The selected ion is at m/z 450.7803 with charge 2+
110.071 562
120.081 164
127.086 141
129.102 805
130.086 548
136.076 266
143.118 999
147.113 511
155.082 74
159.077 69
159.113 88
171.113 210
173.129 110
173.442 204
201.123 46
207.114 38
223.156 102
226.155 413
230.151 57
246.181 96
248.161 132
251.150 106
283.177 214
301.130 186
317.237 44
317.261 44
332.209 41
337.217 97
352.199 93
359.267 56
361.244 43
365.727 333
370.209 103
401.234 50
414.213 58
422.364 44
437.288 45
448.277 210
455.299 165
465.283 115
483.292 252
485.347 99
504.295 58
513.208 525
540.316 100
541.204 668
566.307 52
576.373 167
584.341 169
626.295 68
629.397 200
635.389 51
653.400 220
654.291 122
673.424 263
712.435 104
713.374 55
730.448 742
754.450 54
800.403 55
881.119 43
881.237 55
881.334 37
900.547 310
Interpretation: GIGPKSITK
Confidence: high, 99%
Calculated monoisotopic mass: 899.5440 Da; Backbone bonds with an ion: 7 of 8; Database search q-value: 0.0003; Protein's organism: Homo sapiens; Measured neutral mass: 899.546 Da
Assignments:
147.11: y1
248.16: y2
361.24: y3
448.28: y4
576.37: y5
673.42: y6
337.22: y6++
730.45: y7
365.73: y7++
171.11: b2
540.32: b6
653.40: b7
754.45: b8
129.10: y1-H2O
130.09: y1-NH3
230.15: y2-H2O
712.44: y7-H2O
635.39: b7-H2O
143.12: a2
900.55: p
283.18: internal GPK
370.21: internal GPKS

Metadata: The sample was obtained from Homo sapiens. Protease treatment was omitted before the peptides were measured. Which instrument? Orbitrap Fusion.